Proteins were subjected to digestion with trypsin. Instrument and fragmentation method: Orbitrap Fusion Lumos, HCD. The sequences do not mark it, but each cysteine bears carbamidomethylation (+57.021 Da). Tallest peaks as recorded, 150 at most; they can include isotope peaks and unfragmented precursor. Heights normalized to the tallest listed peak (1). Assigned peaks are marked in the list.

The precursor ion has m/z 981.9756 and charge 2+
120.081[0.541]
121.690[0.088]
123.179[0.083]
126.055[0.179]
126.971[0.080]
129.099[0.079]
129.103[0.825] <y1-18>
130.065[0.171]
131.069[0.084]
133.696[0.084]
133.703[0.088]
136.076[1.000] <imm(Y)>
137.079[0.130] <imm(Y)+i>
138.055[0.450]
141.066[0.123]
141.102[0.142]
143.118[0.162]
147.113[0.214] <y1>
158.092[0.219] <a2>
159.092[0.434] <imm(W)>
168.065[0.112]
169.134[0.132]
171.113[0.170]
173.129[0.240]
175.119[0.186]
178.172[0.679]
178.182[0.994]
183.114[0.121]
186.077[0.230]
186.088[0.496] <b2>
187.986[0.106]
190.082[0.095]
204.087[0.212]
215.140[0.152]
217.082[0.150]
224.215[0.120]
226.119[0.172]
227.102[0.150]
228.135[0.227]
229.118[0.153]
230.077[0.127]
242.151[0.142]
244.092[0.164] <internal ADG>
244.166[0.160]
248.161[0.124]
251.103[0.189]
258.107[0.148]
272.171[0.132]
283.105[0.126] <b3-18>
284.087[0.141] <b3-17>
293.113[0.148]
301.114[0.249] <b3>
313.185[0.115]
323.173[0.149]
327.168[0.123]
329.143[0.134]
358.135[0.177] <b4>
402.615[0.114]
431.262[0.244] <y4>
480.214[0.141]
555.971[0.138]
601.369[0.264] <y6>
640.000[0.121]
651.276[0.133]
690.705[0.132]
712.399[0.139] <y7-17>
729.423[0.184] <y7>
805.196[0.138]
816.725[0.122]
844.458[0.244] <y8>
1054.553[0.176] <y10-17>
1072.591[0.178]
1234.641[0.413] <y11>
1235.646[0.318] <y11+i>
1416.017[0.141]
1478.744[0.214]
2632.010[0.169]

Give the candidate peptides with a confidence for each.
NADGQGWYNLDQGLNGIK
Confidence: high

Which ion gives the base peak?
That's imm(Y) at m/z 136.076, in other words the immonium ion of tyrosine.

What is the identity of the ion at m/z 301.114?
mz=301.114; ion=b3; description=the first 3 residues (NAD), charge 1+

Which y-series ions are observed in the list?
y1, y4, y6, y7, y8 and y11.

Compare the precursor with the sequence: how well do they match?
Calculation gives m/z 981.9689, hence an error of +6.9 ppm.